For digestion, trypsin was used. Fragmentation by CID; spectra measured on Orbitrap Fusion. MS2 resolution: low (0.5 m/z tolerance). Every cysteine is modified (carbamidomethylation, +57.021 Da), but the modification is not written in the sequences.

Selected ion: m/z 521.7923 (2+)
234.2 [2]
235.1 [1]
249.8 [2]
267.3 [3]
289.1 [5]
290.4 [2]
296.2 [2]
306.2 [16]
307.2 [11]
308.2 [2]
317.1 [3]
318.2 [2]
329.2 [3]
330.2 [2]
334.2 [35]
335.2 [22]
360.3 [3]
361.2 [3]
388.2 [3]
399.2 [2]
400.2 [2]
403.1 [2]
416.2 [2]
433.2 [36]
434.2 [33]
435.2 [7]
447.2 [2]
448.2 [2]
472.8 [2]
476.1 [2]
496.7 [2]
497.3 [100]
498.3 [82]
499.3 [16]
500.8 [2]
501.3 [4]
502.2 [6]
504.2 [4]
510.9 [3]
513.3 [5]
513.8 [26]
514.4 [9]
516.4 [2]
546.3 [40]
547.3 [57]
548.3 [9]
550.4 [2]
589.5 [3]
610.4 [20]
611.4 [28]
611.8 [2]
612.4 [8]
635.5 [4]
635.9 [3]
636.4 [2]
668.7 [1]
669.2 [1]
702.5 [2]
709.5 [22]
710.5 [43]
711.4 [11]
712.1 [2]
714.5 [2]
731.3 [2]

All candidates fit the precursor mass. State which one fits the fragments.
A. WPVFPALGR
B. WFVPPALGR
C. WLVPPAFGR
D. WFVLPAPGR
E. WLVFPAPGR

D
Matching b and y ions: 3 for A, 7 for B, 3 for C, 10 for D and 6 for E.

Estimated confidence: secure
Peak labels: y5 = 497.3, b4 = 546.3, b3 = 433.2, b2 = 334.2, y7 = 709.5, y6 = 610.4, a2 = 306.2, y3 = 329.2